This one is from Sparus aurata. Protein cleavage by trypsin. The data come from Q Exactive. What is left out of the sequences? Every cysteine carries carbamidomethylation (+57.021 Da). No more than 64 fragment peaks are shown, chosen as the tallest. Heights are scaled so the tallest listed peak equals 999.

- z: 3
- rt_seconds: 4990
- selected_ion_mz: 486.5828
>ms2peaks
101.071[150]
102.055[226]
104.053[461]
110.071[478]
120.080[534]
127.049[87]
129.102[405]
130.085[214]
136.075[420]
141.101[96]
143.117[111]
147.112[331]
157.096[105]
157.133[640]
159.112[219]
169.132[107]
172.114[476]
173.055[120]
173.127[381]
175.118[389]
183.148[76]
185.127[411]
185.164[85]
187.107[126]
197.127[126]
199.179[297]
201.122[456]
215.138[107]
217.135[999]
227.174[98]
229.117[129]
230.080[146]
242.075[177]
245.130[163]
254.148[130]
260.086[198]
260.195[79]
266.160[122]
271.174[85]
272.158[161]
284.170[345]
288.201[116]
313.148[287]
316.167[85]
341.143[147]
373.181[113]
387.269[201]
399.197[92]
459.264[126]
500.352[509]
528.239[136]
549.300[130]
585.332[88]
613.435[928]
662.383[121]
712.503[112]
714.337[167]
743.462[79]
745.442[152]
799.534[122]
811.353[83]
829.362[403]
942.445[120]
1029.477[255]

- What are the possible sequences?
  1) MIALSIDSVEDHK 0.99

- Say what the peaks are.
  147.112 [y1] | 284.170 [y2] | 399.197 [y3] | 528.239 [y4] | 714.337 [y6] | 829.362 [y7] | 942.445 [y8] | 1029.477 [y9] | 245.130 [b2] | 316.167 [b3] | 129.102 [y1-H2O] | 130.085 [y1-NH3] | 266.160 [y2-H2O] | 811.353 [y7-H2O] | 217.135 [a2] | 254.148 [int ALS-H2O] | 272.158 [int ALS] | 102.055 [imm E] | 104.053 [imm M] | 110.071 [imm H]

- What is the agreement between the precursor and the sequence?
  The error is +2.3 ppm, given a calculated m/z of 486.5817.

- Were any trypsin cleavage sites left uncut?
  No missed cleavages.